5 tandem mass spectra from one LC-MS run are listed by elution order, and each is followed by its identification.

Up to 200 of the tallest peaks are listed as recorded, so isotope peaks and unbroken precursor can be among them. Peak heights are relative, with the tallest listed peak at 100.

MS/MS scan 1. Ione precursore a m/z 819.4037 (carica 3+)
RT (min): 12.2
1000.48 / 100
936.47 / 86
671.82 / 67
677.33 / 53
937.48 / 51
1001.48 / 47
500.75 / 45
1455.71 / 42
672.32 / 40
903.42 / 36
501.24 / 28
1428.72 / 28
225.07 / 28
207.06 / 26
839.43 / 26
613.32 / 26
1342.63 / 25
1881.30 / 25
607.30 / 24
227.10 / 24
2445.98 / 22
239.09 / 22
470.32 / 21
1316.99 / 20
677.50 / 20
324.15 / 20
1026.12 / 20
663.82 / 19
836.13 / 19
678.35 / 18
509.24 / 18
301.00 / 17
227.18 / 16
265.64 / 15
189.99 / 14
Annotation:
509.24 y4
677.33 y6 +PA
903.42 y8 +PE
1000.48 y9 +P
500.75 y9²⁺
607.30 b12²⁺
1342.63 b13 +E
671.82 b13²⁺
1455.71 b14 +L
839.43 y8-CH4SO
227.10 int. PE
324.15 int. PPE
672.32 b13²⁺ iso1
1001.48 y9 iso1
Shortlist:
1. TSTSGTRHGVTQELPPEPASM[Oxidation]QK selected as M+1 [90%]

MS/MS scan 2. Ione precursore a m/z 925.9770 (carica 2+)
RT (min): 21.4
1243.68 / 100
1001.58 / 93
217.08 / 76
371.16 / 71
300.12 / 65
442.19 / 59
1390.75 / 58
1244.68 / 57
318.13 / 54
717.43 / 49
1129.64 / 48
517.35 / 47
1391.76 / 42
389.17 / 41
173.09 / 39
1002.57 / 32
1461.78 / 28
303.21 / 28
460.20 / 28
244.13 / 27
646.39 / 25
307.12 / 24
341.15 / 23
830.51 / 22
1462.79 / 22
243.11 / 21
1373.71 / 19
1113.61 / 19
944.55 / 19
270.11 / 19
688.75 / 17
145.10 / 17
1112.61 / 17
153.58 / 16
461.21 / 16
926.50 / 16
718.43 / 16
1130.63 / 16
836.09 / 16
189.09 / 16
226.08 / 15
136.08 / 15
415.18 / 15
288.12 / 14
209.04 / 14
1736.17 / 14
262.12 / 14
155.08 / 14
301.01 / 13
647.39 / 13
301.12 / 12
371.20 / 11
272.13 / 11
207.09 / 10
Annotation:
303.21 y2 +RK
517.35 y4 +TL
646.39 y5 +E
717.43 y6 +A
830.51 y7 +L
944.55 y8 +N
1001.58 y9 +G
1129.64 y10 +Q
1243.68 y11 +N
1390.75 y12 +F
1461.78 y13 +A
217.08 b2 +TD
318.13 b3 +T
389.17 b4 +A
460.20 b5 +A
1112.61 y10-NH3
300.12 b3-H2O
371.16 b4-H2O
442.19 b5-H2O
189.09 a2
145.10 int. TA-CO
155.08 int. TA-H2O
173.09 int. TA
243.11 int. NQ
244.13 int. TAA
262.12 int. FN
270.11 int. DTA-H2O
288.12 int. DTA
301.12 b3-H2O iso1
461.21 b5 iso1
718.43 y6 iso1
1002.57 y9 iso1
1113.61 y10-NH3 iso1
1130.63 y10 iso1
1244.68 y11 iso1
1391.76 y12 iso1
1462.79 y13 iso1
Shortlist:
1. TDTAAFNQGNLAETLRK selected as M+1 [99%]

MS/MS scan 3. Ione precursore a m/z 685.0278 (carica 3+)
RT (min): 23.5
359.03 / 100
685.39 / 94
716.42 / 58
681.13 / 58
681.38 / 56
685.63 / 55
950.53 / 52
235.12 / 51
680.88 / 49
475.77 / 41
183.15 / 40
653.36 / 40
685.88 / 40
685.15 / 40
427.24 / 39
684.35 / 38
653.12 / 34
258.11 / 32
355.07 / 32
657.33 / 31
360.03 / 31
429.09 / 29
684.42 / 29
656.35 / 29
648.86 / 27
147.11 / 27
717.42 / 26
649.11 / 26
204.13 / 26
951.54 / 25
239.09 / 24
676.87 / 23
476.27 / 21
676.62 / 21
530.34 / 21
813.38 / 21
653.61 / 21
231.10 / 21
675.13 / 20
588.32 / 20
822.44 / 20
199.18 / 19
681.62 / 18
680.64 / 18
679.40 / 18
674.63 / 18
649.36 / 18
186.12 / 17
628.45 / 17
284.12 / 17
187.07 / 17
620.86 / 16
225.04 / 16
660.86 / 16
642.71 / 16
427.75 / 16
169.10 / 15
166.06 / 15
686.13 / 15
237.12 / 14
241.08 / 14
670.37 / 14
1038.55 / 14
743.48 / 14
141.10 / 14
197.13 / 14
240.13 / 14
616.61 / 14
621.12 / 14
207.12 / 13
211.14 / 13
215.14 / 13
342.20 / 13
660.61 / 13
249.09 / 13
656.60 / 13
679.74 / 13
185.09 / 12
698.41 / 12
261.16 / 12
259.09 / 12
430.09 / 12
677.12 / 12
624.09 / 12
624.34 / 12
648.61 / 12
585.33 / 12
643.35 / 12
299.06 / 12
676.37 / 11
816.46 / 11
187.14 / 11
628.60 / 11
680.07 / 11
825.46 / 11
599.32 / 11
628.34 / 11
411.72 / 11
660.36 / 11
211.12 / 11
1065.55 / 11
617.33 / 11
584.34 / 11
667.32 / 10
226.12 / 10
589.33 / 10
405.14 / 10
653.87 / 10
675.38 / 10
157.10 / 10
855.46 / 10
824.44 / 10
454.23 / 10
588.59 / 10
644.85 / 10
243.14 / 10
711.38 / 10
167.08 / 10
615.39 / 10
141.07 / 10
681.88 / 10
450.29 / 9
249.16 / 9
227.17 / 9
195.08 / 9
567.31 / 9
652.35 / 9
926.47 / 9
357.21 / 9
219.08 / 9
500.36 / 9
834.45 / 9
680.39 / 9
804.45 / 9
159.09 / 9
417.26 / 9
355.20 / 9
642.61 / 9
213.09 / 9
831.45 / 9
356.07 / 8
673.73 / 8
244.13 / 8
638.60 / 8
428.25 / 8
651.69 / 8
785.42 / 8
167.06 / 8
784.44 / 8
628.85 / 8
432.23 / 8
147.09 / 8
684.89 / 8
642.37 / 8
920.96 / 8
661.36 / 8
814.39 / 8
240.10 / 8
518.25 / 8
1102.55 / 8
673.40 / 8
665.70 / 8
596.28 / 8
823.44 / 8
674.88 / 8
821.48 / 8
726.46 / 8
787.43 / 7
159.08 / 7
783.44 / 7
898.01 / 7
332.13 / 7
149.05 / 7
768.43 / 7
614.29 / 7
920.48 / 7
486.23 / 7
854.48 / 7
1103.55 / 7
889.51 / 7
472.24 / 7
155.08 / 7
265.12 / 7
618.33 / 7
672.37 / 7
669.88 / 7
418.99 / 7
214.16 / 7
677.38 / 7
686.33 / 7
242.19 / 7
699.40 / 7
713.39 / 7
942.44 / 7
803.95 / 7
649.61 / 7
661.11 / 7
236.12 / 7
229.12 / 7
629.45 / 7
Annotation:
147.11 y1 +K
417.26 y3 +NR
530.34 y4 +L
716.42 y5 +W
427.24 y6²⁺ +H
950.53 y7 +P
475.77 y7²⁺
1065.55 y8 +D
711.38 y11²⁺ +DLK
187.07 b2 +AD
258.11 b3 +A
405.14 b4 +M[Oxidation]
1102.55 b10
588.32 y9-H2O²⁺
454.23 b5-CH4SO
567.31 b6-CH4SO
1038.55 b10-CH4SO
159.08 a2
159.09 W immonium
427.75 y6²⁺ iso1
428.25 y6²⁺ iso2
476.27 y7²⁺ iso1
717.42 y5 iso1
951.54 y7 iso1
1103.55 b10 iso1
Shortlist:
1. ADAM[Oxidation]LLDLKDPHWLNRK selected as M+1 [99%]

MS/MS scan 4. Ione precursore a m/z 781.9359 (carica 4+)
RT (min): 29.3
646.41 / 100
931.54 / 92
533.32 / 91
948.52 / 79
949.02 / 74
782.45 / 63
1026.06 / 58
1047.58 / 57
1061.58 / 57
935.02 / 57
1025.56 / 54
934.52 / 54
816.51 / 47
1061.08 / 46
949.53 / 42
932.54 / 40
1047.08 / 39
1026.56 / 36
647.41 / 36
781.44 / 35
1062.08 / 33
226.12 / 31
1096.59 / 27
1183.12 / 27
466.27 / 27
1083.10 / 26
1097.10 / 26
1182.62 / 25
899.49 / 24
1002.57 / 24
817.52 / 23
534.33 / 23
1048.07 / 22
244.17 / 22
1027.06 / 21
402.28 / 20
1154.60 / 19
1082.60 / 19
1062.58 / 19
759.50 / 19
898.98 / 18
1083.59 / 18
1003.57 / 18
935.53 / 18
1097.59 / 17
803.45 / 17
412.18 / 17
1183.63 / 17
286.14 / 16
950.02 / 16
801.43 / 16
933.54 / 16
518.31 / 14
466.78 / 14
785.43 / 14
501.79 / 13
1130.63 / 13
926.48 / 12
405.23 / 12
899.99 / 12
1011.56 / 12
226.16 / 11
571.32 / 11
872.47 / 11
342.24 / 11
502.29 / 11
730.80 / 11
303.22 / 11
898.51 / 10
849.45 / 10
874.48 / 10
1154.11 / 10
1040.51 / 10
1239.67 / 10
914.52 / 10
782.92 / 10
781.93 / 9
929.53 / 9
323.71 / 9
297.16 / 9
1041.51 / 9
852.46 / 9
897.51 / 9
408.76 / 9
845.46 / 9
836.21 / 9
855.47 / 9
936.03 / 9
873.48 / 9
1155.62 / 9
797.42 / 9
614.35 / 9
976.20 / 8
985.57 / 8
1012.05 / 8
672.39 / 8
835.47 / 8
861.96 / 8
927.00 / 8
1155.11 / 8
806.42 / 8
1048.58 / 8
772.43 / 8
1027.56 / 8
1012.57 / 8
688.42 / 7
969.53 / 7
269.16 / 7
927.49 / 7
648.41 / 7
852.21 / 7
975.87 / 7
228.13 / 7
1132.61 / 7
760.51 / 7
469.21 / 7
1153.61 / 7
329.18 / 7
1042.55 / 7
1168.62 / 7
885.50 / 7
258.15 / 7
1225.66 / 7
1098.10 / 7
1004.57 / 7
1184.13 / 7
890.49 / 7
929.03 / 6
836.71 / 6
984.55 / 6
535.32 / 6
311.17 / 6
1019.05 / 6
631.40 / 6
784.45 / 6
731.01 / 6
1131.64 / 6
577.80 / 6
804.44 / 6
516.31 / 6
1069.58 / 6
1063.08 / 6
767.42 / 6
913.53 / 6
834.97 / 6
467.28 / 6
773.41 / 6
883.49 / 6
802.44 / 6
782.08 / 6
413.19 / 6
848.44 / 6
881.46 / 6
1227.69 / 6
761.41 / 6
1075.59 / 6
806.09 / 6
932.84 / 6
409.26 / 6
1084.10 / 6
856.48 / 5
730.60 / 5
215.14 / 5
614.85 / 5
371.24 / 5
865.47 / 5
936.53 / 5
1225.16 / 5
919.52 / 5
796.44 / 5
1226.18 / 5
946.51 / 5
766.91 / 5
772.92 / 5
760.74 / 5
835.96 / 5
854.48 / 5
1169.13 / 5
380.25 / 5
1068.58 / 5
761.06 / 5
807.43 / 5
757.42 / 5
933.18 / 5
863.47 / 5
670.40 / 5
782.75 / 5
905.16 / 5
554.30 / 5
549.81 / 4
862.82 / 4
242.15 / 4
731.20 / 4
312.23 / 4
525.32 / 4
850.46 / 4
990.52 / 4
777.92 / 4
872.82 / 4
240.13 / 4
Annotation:
303.22 y2 +RK
402.28 y3 +V
533.32 y4 +M
646.41 y5 +I
323.71 y5²⁺
759.50 y6 +L
380.25 y6²⁺
816.51 y7 +G
408.76 y7²⁺
931.54 y8 +N[Deamidated]
466.27 y8²⁺
1002.57 y9 +A
501.79 y9²⁺
1130.63 y11 +GA
1227.69 y12 +P
614.35 y12²⁺
929.03 y18²⁺
985.57 y19²⁺ +L
571.32 b5
797.42 b7 +PE
1040.51 b9 +EN
834.97 b14²⁺
863.47 b15²⁺ +G
898.98 b16²⁺ +A
948.52 b17²⁺ +V
1025.56 b19²⁺ +PG
1061.08 b20²⁺ +A
1096.59 b21²⁺ +A
1182.62 b23²⁺ +N[Deamidated]G
914.52 y8-NH3
554.30 b5-NH3
226.12 int. PGA
228.13 int. NL
286.14 int. N[Deamidated]GL
297.16 int. PGAA
412.18 int. PGAAN[Deamidated]
469.21 int. PGAAN[Deamidated]G
409.26 y7²⁺ iso1
413.19 int. PGAAN[Deamidated] iso1
466.78 y8²⁺ iso1
467.28 y8²⁺ iso2
534.33 y4 iso1
614.85 y12²⁺ iso1
647.41 y5 iso1
648.41 y5 iso2
760.51 y6 iso1
817.52 y7 iso1
835.47 b14²⁺ iso1
835.96 b14²⁺ iso2
899.49 b16²⁺ iso1
899.99 b16²⁺ iso2
929.53 y18²⁺ iso1
932.54 y8 iso1
949.02 b17²⁺ iso1
949.53 b17²⁺ iso2
950.02 b17²⁺ iso3
1003.57 y9 iso1
1004.57 y9 iso2
1026.06 b19²⁺ iso1
1026.56 b19²⁺ iso2
1027.06 b19²⁺ iso3
1041.51 b9 iso1
1061.58 b20²⁺ iso1
1062.08 b20²⁺ iso2
1062.58 b20²⁺ iso3
1097.10 b21²⁺ iso1
1097.59 b21²⁺ iso2
1098.10 b21²⁺ iso3
1131.64 y11 iso1
1183.12 b23²⁺ iso1
1183.63 b23²⁺ iso2
1184.13 b23²⁺ iso3
Shortlist:
1. VVESRPEENLLFVRGAVPGAAN[Deamidated]GLIMVRK selected as M+2 [90%]

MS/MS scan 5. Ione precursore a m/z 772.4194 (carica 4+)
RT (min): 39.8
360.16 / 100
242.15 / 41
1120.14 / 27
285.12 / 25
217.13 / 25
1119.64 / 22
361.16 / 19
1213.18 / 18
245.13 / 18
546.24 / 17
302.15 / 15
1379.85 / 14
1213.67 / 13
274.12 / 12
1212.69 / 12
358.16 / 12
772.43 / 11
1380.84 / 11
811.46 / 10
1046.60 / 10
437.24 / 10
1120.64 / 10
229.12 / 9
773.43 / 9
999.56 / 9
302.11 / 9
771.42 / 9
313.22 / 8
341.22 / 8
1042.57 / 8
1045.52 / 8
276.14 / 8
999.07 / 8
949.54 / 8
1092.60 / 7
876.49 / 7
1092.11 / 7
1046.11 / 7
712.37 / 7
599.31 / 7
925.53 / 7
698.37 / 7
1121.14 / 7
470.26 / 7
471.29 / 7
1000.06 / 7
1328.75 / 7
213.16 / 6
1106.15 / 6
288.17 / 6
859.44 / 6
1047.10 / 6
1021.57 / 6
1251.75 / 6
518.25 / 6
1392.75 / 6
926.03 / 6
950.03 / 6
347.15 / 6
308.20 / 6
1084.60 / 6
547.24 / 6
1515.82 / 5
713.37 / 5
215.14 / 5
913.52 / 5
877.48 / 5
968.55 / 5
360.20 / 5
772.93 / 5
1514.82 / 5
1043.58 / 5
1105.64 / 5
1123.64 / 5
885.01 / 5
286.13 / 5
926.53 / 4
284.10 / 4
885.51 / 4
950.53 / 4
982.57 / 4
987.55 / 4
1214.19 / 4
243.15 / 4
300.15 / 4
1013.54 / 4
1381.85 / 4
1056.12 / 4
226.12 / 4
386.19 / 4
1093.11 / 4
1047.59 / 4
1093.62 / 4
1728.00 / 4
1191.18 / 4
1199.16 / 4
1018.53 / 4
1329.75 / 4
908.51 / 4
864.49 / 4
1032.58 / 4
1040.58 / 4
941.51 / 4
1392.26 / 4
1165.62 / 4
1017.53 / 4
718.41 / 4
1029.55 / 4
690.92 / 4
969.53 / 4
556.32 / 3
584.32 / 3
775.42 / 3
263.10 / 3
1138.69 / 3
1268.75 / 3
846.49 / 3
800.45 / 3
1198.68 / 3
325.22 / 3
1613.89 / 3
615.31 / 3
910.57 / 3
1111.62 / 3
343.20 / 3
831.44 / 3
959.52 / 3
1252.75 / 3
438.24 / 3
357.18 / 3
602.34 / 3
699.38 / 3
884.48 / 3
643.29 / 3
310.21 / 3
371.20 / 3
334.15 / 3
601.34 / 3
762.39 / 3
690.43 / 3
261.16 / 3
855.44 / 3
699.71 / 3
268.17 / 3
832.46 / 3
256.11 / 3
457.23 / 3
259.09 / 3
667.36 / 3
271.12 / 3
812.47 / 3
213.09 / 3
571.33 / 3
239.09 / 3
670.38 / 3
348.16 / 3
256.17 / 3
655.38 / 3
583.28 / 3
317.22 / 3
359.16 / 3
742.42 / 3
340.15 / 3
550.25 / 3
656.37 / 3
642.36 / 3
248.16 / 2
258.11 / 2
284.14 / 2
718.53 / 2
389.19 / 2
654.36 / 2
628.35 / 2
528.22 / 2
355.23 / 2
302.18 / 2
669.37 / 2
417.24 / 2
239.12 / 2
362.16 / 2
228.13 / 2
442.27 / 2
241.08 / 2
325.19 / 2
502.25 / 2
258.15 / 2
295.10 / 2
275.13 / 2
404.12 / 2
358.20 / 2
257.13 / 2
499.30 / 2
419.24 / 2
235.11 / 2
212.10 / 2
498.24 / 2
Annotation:
302.15 y2 +WP
242.15 b3 +AGI
341.22 b4 +V
470.26 b5 +E
599.31 b6 +E
698.37 b7 +V
811.46 b8 +L
1123.64 b11 +VGR
1251.75 b12 +K
1379.85 b13 +K
690.43 b13²⁺
1046.11 b19²⁺
1119.64 b20²⁺ +F
1212.69 b21²⁺ +W
1392.26 b24²⁺ +PFD
546.24 y4-H2O
643.29 y5-H2O
949.54 b10-H2O
1105.64 b11-H2O
313.22 a4
442.27 a5
670.38 a7
308.20 int. PPL
340.15 int. VEE-H2O
358.16 int. VEE
360.16 int. PFD
437.24 int. PPLE
457.23 int. VEEV
712.37 int. PPLEFQ
762.39 int. PLEFQF
243.15 b3 iso1
361.16 int. PFD iso1
362.16 int. PFD iso2
547.24 y4-H2O iso1
690.92 b13²⁺ iso1
699.38 b7 iso1
713.37 int. PPLEFQ iso1
812.47 b8 iso1
1046.60 b19²⁺ iso1
1047.10 b19²⁺ iso2
1120.14 b20²⁺ iso1
1120.64 b20²⁺ iso2
1121.14 b20²⁺ iso3
1252.75 b12 iso1
1380.84 b13 iso1
1381.85 b13 iso2
Shortlist:
1. AGIVEEVLVGRKKPPLEFQFWPFDWP selected as M+2 [99%]

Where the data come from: The sample is from Nitrospira moscoviensis. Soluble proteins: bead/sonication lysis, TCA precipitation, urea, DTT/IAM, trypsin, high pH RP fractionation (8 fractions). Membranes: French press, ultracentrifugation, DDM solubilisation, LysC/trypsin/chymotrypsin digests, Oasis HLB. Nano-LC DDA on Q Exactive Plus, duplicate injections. Digestion: trypsin.